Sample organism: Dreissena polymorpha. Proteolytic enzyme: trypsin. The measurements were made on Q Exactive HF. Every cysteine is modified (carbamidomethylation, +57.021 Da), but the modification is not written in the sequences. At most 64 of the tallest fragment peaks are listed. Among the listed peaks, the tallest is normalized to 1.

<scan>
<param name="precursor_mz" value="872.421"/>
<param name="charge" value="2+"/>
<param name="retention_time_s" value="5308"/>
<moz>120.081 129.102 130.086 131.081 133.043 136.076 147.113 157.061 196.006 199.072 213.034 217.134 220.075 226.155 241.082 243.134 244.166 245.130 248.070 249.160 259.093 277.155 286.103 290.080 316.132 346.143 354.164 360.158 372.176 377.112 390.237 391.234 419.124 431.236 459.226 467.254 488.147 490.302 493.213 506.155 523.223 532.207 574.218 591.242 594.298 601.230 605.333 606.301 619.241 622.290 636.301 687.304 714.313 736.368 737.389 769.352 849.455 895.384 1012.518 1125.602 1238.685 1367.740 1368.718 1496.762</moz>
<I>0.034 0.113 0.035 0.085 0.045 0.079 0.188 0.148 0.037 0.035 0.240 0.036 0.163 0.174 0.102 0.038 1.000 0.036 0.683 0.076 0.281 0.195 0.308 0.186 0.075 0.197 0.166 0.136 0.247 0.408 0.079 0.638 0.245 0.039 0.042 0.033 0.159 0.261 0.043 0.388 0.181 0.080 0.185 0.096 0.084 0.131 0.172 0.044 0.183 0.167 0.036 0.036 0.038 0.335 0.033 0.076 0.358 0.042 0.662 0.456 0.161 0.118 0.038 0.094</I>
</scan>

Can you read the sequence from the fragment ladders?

Precursor m/z 872.421, charge 2+, neutral mass 1742.827 Da.

y series, read from the C-terminus, beginning at water plus a proton (19.018):
y1 147.113: +128.095 = K
y2 244.166: +97.053 = P
y3 391.234: +147.068 = F
y4 490.302: +99.068 = V
y5 605.333: +115.031 = D
y6 736.368: +131.035 = M
y7 849.455: +113.087 = L/I
y8 1012.518: +163.063 = Y
y9 1125.602: +113.084 = L/I
y10 1238.685: +113.083 = L/I
y11 1367.740: +129.055 = E
Interval from the last y ion to the full peptide (MH+): 376.09 = residues left unassigned

In the b series, reading runs from the N-terminus and begins at a proton (1.007):
b2 248.070: +247.063 = a gap that may be C(+57.02) + S (this step gives no order)
b3 377.112: +129.042 = E
b4 506.155: +129.043 = E
b5 619.241: +113.086 = L/I
b7 895.384: +276.143 = a gap that may be L/I + Y (this step gives no order)

So far the sequence reads [gap 247.063]EELLYLMDVFPK, with masses in place of the unread parts. L is written for L/I.

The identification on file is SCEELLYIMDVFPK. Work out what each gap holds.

247.063 Da is SC[+57.0215], whose residues add up to 247.063.
Total: 1742.826 Da calculated, 1742.827 Da from the precursor.

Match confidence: 0.99
Explained peaks:
120.081: F immonium
129.102: y1-H2O
130.086: y1-NH3
133.043: C(cam) immonium
136.076: Y immonium
147.113: y1
220.075: a2
226.155: y2-H2O
241.082: internal EE-H2O
243.134: internal EL
244.166: y2
245.130: internal IM
248.070: b2
249.160: internal LY-CO
259.093: internal EE
277.155: internal LY
290.080: internal CE
346.143: internal MDV
354.164: internal EEL-H2O
360.158: internal IMD
372.176: internal EEL
377.112: b3
390.237: internal LLY
391.234: y3
419.124: internal CEE
459.226: internal IMDV
488.147: b4-H2O
490.302: y4
493.213: internal MDVF
506.155: b4
523.223: internal YIMD
532.207: internal CEEL
591.242: a5
601.230: b5-H2O
605.333: y5
619.241: b5
714.313: b6-H2O
736.368: y6
849.455: y7
895.384: b7
1012.518: y8
1125.602: y9
1238.685: y10
1367.740: y11
1496.762: y12